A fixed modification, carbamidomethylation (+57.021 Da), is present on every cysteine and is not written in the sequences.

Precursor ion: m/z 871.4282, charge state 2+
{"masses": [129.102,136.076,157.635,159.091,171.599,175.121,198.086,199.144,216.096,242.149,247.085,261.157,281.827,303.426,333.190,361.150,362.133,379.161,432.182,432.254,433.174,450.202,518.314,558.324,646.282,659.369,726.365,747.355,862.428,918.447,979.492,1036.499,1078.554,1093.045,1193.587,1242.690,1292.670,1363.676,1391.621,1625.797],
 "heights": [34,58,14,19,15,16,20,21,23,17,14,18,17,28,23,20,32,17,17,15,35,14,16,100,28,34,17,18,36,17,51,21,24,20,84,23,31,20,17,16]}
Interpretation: QSYAVDVGYNQLAWK (very high)
Formula: C80H116N20O24 | Theoretical neutral mass: 1740.8471 Da | Precursor error: -3.0 ppm | Intensity explained: 57% | Bond coverage: 7 of 14 | Residues whose order the peaks leave open: Q1-S2, G8-A13, W14-K15
Labelled peaks: 333.190 is y2, 979.492 is y8, 1078.554 is y9, 1193.587 is y10, 1292.670 is y11, 1363.676 is y12, 216.096 is b2, 379.161 is b3, 450.202 is b4, 129.102 is y1-H2O, 198.086 is b2-H2O, 361.150 is b3-H2O, 362.133 is b3-NH3, 432.182 is b4-H2O, 433.174 is b4-NH3, 646.282 is b6-H2O, 862.428 is parent-H2O²⁺, 242.149 is QL internal, 136.076 is imm(Y), 159.091 is imm(W)

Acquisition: The sample comes from Bacillus atrophaeus ATCC 9372. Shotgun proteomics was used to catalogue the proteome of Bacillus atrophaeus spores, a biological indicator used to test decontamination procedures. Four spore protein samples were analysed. The sample: strain: ATCC 9372; material: spores; extract: SDS-PAGE single band, trypsin digest. Proteolysis: trypsin. Instrument of acquisition: Q Exactive HF.